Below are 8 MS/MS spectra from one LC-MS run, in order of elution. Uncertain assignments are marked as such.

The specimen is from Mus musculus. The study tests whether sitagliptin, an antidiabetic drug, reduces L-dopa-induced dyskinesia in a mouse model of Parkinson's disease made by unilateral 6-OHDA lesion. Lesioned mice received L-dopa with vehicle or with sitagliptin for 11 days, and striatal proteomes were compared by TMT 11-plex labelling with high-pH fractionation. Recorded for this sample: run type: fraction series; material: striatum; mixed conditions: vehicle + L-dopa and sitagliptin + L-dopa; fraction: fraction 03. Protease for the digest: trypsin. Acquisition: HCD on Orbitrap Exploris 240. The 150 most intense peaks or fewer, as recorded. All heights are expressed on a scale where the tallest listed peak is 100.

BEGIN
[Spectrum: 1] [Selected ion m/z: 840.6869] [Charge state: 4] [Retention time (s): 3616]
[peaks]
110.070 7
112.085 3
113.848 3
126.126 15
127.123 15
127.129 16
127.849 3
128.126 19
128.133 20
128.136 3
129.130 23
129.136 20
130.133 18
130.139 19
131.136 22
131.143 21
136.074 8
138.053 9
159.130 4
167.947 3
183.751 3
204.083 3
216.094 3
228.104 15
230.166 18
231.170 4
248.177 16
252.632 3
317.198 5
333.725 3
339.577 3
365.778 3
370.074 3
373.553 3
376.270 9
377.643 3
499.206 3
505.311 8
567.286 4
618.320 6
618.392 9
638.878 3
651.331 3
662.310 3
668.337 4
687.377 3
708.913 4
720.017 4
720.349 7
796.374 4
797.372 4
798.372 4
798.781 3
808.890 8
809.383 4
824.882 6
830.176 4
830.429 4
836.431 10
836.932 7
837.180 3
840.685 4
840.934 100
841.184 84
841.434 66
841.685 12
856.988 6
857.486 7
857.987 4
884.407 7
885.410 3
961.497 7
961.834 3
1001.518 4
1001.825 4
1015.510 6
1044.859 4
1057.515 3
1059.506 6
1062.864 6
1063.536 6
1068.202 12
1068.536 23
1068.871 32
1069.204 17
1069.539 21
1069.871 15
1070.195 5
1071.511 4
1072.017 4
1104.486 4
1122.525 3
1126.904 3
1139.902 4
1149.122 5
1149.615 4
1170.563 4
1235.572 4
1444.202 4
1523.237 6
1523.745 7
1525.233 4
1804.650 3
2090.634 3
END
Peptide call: [TMT6plex]-SYSTESYGASQTRPVSARPTMAALLEK[TMT6plex]
Certainty: very likely
Chemical formula: C140[13C]8H241N37[15N]2O47S; Precursor error: -12.2 ppm; Bonds covered: 11 of 26
Marked peaks: reporter ion = 129.130 | reporter ion = 131.136 | reporter ion = 131.143 | reporter ion = 129.136 | reporter ion = 128.133 | reporter ion = 128.126 | reporter ion = 130.139 | reporter ion = 130.133 | tag ion = 230.166 | reporter ion = 127.129 | reporter ion = 126.126 | reporter ion = 127.123 | p-NH3++++ = 836.431 | y1 = 376.270 | y3 = 618.392 | y2 = 505.311 | imm. Y = 136.074 | y14++ isotope = 857.486 | b6 = 884.407 | b18+++ isotope = 720.349 | y14++ = 856.988 | b1 = 317.198 | b18+++ = 720.017 | b5 = 797.372 | b21-NH3++ = 1235.572 | y14++ 2nd isotope = 857.987 | p++++ = 840.685 | b8 = 1104.486 | b3 = 567.286 | tag ion isotope = 231.170 | b4 = 668.337 | b5 isotope = 798.372 | reporter ion = 128.136 | b6 isotope = 885.410 | internal GAS = 216.094 | imm. R-NH3 = 112.085

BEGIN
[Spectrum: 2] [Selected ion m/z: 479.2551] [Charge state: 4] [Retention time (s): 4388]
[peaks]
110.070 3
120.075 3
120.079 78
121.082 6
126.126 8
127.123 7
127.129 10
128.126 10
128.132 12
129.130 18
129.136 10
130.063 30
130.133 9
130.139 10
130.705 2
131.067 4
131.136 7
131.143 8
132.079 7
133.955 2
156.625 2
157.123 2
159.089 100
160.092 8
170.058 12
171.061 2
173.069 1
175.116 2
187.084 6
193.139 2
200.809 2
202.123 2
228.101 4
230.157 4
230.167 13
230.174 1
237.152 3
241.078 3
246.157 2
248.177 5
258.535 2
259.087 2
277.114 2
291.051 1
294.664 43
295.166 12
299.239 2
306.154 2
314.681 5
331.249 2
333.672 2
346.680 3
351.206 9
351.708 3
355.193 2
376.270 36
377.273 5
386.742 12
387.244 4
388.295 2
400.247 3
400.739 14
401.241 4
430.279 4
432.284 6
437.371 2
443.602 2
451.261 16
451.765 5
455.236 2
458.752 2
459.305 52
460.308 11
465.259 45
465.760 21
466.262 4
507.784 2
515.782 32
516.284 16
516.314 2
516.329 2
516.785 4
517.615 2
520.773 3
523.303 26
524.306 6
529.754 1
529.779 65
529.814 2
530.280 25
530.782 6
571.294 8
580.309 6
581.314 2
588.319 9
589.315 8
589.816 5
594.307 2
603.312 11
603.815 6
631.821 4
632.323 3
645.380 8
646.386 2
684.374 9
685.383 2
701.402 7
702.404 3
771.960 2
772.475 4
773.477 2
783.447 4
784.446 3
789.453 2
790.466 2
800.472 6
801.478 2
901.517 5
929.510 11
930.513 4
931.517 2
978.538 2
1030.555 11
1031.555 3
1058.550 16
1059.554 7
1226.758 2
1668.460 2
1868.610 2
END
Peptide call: [TMT6plex]-RSDLVEEFWM[Oxidation]K[TMT6plex]
Certainty: near certain
Chemical formula: C81[13C]8H138N18[15N]2O24S; Precursor error: -10.9 ppm; Bonds covered: 9 of 10
Marked peaks: imm. W = 159.089 | imm. F = 120.079 | b7++ = 529.779 | y2-CH4SO = 459.305 | b6++ = 465.259 | b3++ = 294.664 | y1 = 376.270 | y2 = 523.303 | b7++ isotope = 530.280 | b6++ isotope = 465.760 | reporter ion = 129.130 | b7 = 1058.550 | b5++ = 400.739 | tag ion = 230.167 | b3++ isotope = 295.166 | reporter ion = 128.132 | a7 = 1030.555 | y2-CH4SO isotope = 460.308 | b8++ = 603.312 | b6 = 929.510 | reporter ion = 130.139 | reporter ion = 129.136 | reporter ion = 127.129 | reporter ion = 128.126 | b4-NH3 = 684.374 | b4++ = 351.206 | reporter ion = 130.133 | b3 = 588.319 | y3-CH4SO = 645.380 | reporter ion = 131.143 | imm. W isotope = 160.092 | b3-NH3 = 571.294 | reporter ion = 126.126 | reporter ion = 131.136 | b4 = 701.402 | b7 isotope = 1059.554 | reporter ion = 127.123 | b7++ 2nd isotope = 530.782 | b5 = 800.472 | imm. F isotope = 121.082 | b8++ isotope = 603.815 | y2 isotope = 524.306 | y1 isotope = 377.273 | a6 = 901.517 | b5-NH3 = 783.447 | b6++ 2nd isotope = 466.262 | b5++ isotope = 401.241 | b6 isotope = 930.513 | a5 = 772.475 | a7 isotope = 1031.555 | b7-H2O++ = 520.773 | internal EE-H2O = 241.078 | b4++ isotope = 351.708 | y3-NH3++ = 346.680 | b4 isotope = 702.404 | b5-NH3 isotope = 784.446 | b2++ = 237.152 | y3-CH4SO isotope = 646.386 | internal EE = 259.087 | b4-NH3 isotope = 685.383 | y3++ = 355.193 | b5 isotope = 801.478 | b6 2nd isotope = 931.517 | b8-H2O++ = 594.307 | a5 isotope = 773.477 | internal EF = 277.114

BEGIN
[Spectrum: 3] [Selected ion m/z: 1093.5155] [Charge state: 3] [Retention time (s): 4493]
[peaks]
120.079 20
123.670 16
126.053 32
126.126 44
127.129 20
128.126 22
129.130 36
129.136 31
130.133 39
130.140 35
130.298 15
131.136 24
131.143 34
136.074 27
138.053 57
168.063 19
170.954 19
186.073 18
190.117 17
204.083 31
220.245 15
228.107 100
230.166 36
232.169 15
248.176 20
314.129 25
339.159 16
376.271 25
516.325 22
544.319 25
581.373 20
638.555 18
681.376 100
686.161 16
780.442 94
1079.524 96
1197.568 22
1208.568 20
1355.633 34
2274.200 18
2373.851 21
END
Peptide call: [TMT6plex]-SNLHVPGM[Oxidation]DSVPDTEVFEPPEVQPGAER
Certainty: toss-up
Marked peaks: b4 = 681.376 | y10 = 1079.524 | b5 = 780.442 | reporter ion = 126.126 | reporter ion = 130.133 | reporter ion = 129.130 | tag ion = 230.166 | reporter ion = 130.140 | y12 = 1355.633 | reporter ion = 131.143 | reporter ion = 129.136 | b3 = 544.319 | internal PDT = 314.129 | reporter ion = 131.136 | a3 = 516.325 | reporter ion = 128.126 | imm. F = 120.079 | reporter ion = 127.129 | y11 = 1208.568

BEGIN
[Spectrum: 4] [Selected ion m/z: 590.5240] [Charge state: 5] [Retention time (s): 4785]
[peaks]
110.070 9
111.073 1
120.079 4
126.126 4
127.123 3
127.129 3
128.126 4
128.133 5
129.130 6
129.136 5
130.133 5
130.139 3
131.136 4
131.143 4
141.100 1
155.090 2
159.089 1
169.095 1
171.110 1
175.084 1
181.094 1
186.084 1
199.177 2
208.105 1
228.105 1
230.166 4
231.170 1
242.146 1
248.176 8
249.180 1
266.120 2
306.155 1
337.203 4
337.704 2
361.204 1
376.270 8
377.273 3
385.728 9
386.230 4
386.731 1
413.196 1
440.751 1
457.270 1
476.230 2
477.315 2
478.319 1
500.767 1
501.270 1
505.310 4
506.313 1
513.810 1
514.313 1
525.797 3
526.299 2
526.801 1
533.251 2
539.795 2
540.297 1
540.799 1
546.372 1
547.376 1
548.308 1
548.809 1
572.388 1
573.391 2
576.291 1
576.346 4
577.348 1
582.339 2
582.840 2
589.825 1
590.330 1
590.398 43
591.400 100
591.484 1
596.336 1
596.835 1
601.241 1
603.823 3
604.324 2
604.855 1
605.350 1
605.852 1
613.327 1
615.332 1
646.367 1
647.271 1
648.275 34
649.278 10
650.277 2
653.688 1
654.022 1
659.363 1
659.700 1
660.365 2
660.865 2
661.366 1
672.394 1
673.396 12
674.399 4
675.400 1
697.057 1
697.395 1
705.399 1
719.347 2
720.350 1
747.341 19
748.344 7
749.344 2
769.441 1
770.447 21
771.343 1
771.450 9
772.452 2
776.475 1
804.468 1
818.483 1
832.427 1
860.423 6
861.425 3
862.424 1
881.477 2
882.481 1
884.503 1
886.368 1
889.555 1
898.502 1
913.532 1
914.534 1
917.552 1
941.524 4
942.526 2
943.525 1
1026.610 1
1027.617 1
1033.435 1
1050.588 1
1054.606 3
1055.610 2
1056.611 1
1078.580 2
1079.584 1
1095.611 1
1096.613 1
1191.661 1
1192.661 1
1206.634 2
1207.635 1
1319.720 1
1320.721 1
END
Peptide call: [TMT6plex]-ETYPAYLPLYVARLHQLDAEK[TMT6plex]
Certainty: very likely
Chemical formula: C132[13C]8H216N30[15N]2O37; Precursor error: -12.8 ppm; Bonds covered: 5 of 20
Marked peaks: imm. H = 110.070 | y1 = 376.270 | reporter ion = 129.130 | reporter ion = 129.136 | reporter ion = 128.133 | reporter ion = 130.133 | tag ion = 230.166 | y3 = 576.346 | reporter ion = 128.126 | y14++ = 941.524 | reporter ion = 126.126 | reporter ion = 131.136 | y2 = 505.310 | reporter ion = 131.143 | reporter ion = 127.129 | reporter ion = 130.139 | y1 isotope = 377.273 | reporter ion = 127.123 | y3 isotope = 577.348 | y10++ = 705.399 | y2 isotope = 506.313 | tag ion isotope = 231.170 | imm. H isotope = 111.073

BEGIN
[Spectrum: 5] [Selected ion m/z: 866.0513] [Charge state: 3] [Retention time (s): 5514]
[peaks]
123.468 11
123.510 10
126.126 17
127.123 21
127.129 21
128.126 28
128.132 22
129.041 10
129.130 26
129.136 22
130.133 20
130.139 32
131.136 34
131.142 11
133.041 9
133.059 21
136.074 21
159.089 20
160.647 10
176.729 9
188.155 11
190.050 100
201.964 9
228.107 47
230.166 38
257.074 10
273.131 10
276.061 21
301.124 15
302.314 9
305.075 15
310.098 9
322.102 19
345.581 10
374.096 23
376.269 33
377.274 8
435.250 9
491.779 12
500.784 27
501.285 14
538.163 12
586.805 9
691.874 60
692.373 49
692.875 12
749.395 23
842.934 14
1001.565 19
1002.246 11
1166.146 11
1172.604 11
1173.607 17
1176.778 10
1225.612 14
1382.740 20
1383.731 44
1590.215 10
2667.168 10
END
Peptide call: [Acetyl]-M[Oxidation]DC[Carbamidomethyl]YTANWNPLGDSAFYRK[TMT6plex]
Certainty: very likely
Chemical formula: C112[13C]4H167N28[15N]O35S2; Precursor error: -15.6 ppm; Bonds covered: 6 of 18
Marked peaks: b1 = 190.050 | y10++ = 691.874 | y10++ isotope = 692.373 | tag ion = 230.166 | reporter ion = 131.136 | y1 = 376.269 | reporter ion = 130.139 | reporter ion = 128.126 | y6++ = 500.784 | reporter ion = 129.130 | reporter ion = 128.132 | reporter ion = 129.136 | imm. Y = 136.074 | reporter ion = 127.129 | reporter ion = 127.123 | y10 = 1382.740 | imm. W = 159.089 | reporter ion = 130.133 | reporter ion = 126.126 | y8 isotope = 1173.607 | b2 = 305.075 | y6++ isotope = 501.285 | y6-H2O++ = 491.779 | y10++ 2nd isotope = 692.875 | reporter ion = 131.142 | y8 = 1172.604 | y8++ = 586.805 | imm. C(cam) = 133.041 | y1 isotope = 377.274

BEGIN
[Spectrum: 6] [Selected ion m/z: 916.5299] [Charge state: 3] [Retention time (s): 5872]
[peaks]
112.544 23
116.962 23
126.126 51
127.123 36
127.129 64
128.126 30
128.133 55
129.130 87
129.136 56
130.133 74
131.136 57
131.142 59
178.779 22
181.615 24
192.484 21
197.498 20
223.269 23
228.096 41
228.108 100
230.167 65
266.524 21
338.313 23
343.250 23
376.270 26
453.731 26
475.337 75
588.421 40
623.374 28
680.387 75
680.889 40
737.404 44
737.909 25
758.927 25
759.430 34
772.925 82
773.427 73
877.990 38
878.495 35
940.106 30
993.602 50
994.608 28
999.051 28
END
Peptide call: [TMT6plex]-ISITK[TMT6plex]QDDGGAPILEYIVK[TMT6plex]
Certainty: very likely
Chemical formula: C117[13C]12H214N25[15N]3O36; Precursor error: -14.9 ppm; Bonds covered: 9 of 18
Marked peaks: reporter ion = 129.130 | b11++ = 772.925 | b8++ = 680.387 | y2 = 475.337 | reporter ion = 130.133 | b11++ isotope = 773.427 | tag ion = 230.167 | reporter ion = 127.129 | reporter ion = 131.142 | reporter ion = 131.136 | reporter ion = 129.136 | reporter ion = 128.133 | reporter ion = 126.126 | y6 = 993.602 | b10++ = 737.404 | y3 = 588.421 | b8++ isotope = 680.889 | b13++ = 877.990 | reporter ion = 127.123 | b13++ isotope = 878.495 | reporter ion = 128.126 | y6 isotope = 994.608 | b15++ = 999.051 | y1 = 376.270 | b10++ isotope = 737.909 | b1 = 343.250

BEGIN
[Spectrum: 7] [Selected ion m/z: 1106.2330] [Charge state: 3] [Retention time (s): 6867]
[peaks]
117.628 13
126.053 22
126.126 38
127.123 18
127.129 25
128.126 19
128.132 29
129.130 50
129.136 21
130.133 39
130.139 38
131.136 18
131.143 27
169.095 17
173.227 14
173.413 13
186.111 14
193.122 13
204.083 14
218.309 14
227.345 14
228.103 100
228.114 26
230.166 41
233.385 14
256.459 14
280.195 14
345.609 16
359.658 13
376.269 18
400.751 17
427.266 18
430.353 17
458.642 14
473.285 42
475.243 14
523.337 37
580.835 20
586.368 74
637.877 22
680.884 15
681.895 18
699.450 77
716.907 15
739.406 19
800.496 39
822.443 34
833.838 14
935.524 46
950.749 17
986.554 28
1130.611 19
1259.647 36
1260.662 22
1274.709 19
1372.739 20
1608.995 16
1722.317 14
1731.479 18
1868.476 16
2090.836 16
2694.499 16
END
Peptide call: [TMT6plex]-TAAIITADGSEIPASTLM[Oxidation]DTLLM[Oxidation]TDFK[TMT6plex]
Certainty: very likely
Chemical formula: C139[13C]8H244N30[15N]2O49S2; Precursor error: -14.0 ppm; Bonds covered: 11 of 26
Marked peaks: b5 = 699.450 | b4 = 586.368 | reporter ion = 129.130 | y6-CH4SO = 935.524 | b3 = 473.285 | tag ion = 230.166 | reporter ion = 130.133 | b6 = 800.496 | reporter ion = 130.139 | reporter ion = 126.126 | y2 = 523.337 | b11 = 1259.647 | y5-CH4SO = 822.443 | reporter ion = 128.132 | b8 = 986.554 | reporter ion = 131.143 | reporter ion = 127.129 | reporter ion = 129.136 | b12 = 1372.739 | reporter ion = 128.126 | y4 = 739.406 | b10 = 1130.611 | y1 = 376.269 | reporter ion = 127.123 | reporter ion = 131.136

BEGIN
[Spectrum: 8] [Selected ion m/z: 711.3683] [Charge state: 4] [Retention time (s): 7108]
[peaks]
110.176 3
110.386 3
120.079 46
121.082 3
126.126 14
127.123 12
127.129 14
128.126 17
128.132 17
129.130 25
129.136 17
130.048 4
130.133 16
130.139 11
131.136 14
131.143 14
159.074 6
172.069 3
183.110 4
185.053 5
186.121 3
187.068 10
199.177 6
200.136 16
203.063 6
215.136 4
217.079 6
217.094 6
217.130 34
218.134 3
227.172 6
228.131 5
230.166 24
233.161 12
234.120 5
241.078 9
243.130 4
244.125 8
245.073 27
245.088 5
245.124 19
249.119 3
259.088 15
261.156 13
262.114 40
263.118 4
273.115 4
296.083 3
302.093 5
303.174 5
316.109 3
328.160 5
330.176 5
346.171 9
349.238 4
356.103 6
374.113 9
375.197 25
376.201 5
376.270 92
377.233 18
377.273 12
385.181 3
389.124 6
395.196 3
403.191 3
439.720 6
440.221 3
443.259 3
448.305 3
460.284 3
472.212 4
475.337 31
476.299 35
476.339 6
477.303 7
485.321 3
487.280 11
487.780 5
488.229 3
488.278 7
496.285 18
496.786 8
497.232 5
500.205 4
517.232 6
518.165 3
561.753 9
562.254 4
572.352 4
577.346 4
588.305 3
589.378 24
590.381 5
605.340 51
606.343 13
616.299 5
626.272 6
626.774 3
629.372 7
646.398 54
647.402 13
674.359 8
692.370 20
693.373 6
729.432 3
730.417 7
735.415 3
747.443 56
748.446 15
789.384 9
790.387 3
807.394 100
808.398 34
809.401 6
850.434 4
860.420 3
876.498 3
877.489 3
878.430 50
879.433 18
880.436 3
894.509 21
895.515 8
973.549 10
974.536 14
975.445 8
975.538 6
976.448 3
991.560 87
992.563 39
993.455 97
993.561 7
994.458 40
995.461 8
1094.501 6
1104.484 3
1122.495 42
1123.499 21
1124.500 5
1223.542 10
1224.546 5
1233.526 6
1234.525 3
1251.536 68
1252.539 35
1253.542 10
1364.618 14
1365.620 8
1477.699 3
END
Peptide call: [TMT6plex]-FVESDADEELLFNIPFTGNVK[TMT6plex]
Certainty: near certain
Chemical formula: C125[13C]8H202N26[15N]2O40; Precursor error: -14.1 ppm; Bonds covered: 18 of 20
Marked peaks: b5 = 807.394 | b7 = 993.455 | y1 = 376.270 | y7 = 991.560 | b9 = 1251.536 | y5 = 747.443 | y4 = 646.398 | b3 = 605.340 | b6 = 878.430 | imm. F = 120.079 | b8 = 1122.495 | internal FN = 262.114 | b7 isotope = 994.458 | y7 isotope = 992.563 | b2 = 476.299 | b9 isotope = 1252.539 | internal PF-CO = 217.130 | b5 isotope = 808.398 | y2 = 475.337 | internal DE = 245.073 | internal LFN = 375.197 | reporter ion = 129.130 | tag ion = 230.166 | y3 = 589.378 | b8 isotope = 1123.499 | y6 = 894.509 | b4 = 692.370 | internal PF = 245.124 | y7++ = 496.285 | b1 = 377.233 | b6 isotope = 879.433 | reporter ion = 128.126 | reporter ion = 128.132 | reporter ion = 129.136 | reporter ion = 130.133 | internal NI-CO = 200.136 | y5 isotope = 748.446 | internal EE = 259.088 | reporter ion = 127.129 | reporter ion = 131.136 | reporter ion = 131.143 | b10 = 1364.618 | reporter ion = 126.126 | y7-NH3 = 974.536 | internal LF = 261.156 | b3 isotope = 606.343 | y4 isotope = 647.402 | y1 isotope = 377.273 | reporter ion = 127.123 | internal LF-CO = 233.161 | y7-H2O++ = 487.280 | reporter ion = 130.139 | y7-H2O = 973.549 | b9 2nd isotope = 1253.542 | internal DA = 187.068 | a9 = 1223.542 | internal DEE = 374.113 | internal EE-H2O = 241.078 | b5-H2O = 789.384 | internal PFT = 346.171 | b10 isotope = 1365.620 | b7 2nd isotope = 995.461 | b4-H2O = 674.359 | y6 isotope = 895.515 | y7++ isotope = 496.786 | b7-H2O = 975.445 | y4-NH3 = 629.372 | y5-NH3 = 730.417 | internal LLFN = 488.278 | b2 isotope = 477.303 | y7 2nd isotope = 993.561 | internal SD = 203.063 | b4 isotope = 693.373 | internal LL-CO = 199.177 | internal TG = 159.074 | internal SDAD = 389.124 | internal PFTGN = 517.232 | internal LL = 227.172 | internal DEE-H2O = 356.103 | a8 = 1094.501 | b9-H2O = 1233.526 | internal ES = 217.079 | y7-NH3 isotope = 975.538 | b5 2nd isotope = 809.401 | y2 isotope = 476.339 | internal PFTGNV = 616.299 | internal PFT-H2O = 328.160 | internal NI = 228.131 | y3 isotope = 590.381 | y7-H2O++ isotope = 487.780 | a9 isotope = 1224.546 | internal SD-H2O = 185.053 | internal FN-CO = 234.120 | b8 2nd isotope = 1124.500 | internal LFN isotope = 376.201 | internal DAD = 302.093 | internal FN isotope = 263.118 | internal TGN = 273.115 | internal EL-CO = 215.136 | internal EL = 243.130 | a3 = 577.346 | a6 = 850.434 | y3-NH3 = 572.352 | a1 = 349.238 | a2 = 448.305 | b9-H2O isotope = 1234.525 | internal FT = 249.119 | internal PFTG = 403.191 | y6-NH3 = 877.489 | b11 = 1477.699 | internal PF-CO isotope = 218.134 | internal ADE = 316.109 | b5-H2O isotope = 790.387 | b6 2nd isotope = 880.436 | internal GN = 172.069 | b6-H2O = 860.420 | imm. F isotope = 121.082 | b7-H2O isotope = 976.448 | y5-H2O = 729.432 | b8-H2O = 1104.484 | y6-H2O = 876.498